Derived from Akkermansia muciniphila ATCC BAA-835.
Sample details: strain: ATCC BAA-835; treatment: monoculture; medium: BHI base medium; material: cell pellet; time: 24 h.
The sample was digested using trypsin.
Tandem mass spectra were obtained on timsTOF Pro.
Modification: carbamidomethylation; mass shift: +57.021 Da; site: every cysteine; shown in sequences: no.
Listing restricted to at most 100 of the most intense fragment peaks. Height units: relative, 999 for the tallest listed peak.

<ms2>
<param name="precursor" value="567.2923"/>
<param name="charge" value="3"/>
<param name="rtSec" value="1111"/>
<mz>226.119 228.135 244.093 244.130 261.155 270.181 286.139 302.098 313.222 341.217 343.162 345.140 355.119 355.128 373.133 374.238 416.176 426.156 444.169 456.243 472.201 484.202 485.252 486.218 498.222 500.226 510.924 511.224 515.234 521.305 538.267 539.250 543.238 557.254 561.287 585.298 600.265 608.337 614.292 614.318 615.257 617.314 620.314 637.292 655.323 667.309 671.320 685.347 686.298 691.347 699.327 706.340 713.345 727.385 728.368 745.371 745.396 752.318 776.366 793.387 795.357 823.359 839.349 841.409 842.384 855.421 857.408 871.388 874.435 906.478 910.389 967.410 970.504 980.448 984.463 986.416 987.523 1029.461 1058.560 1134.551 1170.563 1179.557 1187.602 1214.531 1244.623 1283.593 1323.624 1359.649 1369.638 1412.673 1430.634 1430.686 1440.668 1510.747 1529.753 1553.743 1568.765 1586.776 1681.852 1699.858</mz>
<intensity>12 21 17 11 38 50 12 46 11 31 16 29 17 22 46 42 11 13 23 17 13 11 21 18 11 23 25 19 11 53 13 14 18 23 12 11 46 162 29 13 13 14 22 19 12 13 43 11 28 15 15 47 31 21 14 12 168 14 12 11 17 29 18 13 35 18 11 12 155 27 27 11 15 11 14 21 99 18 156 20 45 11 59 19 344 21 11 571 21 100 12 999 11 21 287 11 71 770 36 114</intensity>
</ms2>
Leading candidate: LGVADGEALEHSFLNK (99%)
Mods: none | Molecular formula: C75H118N20O25 | Error: -1.5 ppm | Intensity explained: 80% | Cleavages seen: 15 of 15 | Protein match: Protein translocase subunit SecA (secA, B2UPV6) | Location: 755-770 | Protein's organism: Akkermansia muciniphila
Matched peaks:
int. LN	228.135
int. ADG	244.093
y2-NH3	244.130
y2	261.155
b3	270.181
int. VAD	286.139
int. DGE	302.098
a4	313.222
b4	341.217
int. GVAD	343.162
int. ADGE	373.133
y3	374.238
b5	456.243
int. HSFL	485.252
y4	521.305
precursor-H2O+++	561.287
y10-H2O++	585.298
y5	608.337
y12-H2O++	671.320
a8	685.347
b8	713.345
y6-H2O	727.385
y6-NH3	728.368
y6	745.396
y7-NH3	857.408
y7	874.435
y8-NH3	970.504
y8	987.523
y9	1058.560
b12	1179.557
y10	1187.602
y11	1244.623
y12	1359.649
y13-H2O	1412.673
y13	1430.686
y14	1529.753
b15	1553.743
y15-H2O	1568.765
y15	1586.776
precursor	1699.858